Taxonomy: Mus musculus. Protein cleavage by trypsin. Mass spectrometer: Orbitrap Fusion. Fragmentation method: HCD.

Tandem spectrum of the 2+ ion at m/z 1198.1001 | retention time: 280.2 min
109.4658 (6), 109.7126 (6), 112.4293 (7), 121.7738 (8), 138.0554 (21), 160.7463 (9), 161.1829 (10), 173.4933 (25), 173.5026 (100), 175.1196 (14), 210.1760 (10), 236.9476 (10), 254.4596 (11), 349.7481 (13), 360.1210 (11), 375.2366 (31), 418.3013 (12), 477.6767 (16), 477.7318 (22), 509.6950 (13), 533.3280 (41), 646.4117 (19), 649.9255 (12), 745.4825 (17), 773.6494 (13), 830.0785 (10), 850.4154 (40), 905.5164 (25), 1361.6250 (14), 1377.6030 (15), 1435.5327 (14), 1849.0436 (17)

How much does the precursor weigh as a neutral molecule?
Mass (neutral) 2394.186 Da, computed as (m/z − 1.00728) × 2.

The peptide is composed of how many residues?
Residues: 19.

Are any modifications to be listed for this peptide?
Affirmative: a TMTpro tag on the N-terminus and carbamidomethylation on C5.

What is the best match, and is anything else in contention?
1. [+304.2071]-LDIVC[+57.0215]IPDEADMGTADSLR (prob. 0.99)

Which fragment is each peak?
175.12 [y1] | 375.24 [y3] | 418.30 [b1] | 533.33 [b2] | 646.41 [b3] | 745.48 [b4] | 850.42 [y8] | 905.52 [b5] | 1377.60 [y13]